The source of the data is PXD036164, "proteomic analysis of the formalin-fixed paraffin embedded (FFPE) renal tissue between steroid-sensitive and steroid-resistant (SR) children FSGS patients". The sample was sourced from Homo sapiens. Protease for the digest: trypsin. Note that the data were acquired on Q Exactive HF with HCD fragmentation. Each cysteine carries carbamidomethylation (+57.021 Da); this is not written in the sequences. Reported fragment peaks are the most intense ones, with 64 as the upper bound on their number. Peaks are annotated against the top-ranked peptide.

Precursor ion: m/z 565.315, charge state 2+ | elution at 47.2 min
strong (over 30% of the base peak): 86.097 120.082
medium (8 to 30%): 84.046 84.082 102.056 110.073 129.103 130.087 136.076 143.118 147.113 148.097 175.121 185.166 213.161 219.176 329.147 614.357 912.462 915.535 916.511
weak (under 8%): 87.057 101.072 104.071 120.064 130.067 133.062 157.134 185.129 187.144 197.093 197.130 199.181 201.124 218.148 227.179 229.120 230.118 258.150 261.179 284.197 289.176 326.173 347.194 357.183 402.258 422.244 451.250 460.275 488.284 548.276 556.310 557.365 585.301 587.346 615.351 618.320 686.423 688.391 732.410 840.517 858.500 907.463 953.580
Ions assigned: y1 (147.11), y3 (347.19), y4 (460.28), y6 (688.39), y8 (858.50), b4 (329.15), y1-H2O (129.10), y1-NH3 (130.09), y2-H2O (258.15), b2-H2O (197.09), prec-H2O++ (556.31), internal VLA (284.20), imm E-H2O (84.05), imm K-NH3 (84.08), imm L/I (86.10), imm E (102.06)
Potential peptides:
* [Formyl]-VSGGLEVLAEK, probability 75%
* none of these, probability 25%